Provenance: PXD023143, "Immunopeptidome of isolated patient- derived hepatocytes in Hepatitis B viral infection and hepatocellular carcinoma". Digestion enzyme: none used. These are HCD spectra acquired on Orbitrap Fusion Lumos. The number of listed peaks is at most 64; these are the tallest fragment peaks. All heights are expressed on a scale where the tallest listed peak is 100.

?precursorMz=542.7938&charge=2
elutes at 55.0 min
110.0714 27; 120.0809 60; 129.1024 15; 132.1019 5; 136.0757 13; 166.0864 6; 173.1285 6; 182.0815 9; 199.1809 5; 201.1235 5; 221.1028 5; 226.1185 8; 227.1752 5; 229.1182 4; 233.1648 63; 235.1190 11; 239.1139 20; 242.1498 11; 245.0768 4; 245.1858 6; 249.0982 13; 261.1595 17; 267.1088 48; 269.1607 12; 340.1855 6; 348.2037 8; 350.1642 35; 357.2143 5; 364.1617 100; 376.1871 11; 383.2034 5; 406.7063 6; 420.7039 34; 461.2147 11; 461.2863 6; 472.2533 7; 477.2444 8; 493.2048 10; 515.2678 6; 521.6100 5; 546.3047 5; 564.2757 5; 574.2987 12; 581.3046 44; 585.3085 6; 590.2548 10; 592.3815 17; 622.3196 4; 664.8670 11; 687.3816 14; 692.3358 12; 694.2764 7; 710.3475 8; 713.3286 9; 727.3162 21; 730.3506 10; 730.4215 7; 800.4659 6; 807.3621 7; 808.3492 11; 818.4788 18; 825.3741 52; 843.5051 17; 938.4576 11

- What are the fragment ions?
  132.1019 y1 +L; 245.1858 y2 +L; 592.3815 y5 +PHI; 818.4788 y7 +PE; 267.1088 b2 +HE; 364.1617 b3 +P; 493.2048 b4 +E; 590.2548 b5 +P; 727.3162 b6 +H; 420.7039 b7++ +I; 477.2444 b8++ +L; 227.1752 y2-H2O; 800.4659 y7-H2O; 249.0982 b2-H2O; 239.1139 a2; 348.2037 int. PHI; 461.2147 int. PEPH; 461.2863 int. PHIL; 574.2987 int. PEPHI; 687.3816 int. PEPHIL; 110.0714 H immonium

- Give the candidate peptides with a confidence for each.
  HEPEPHILL (confidence 0.99)

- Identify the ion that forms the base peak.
  At m/z 364.1617: b3, corresponding to the first 3 residues (HEP), charge 1+.

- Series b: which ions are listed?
  b2, b3, b4, b5, b6, b7 and b8.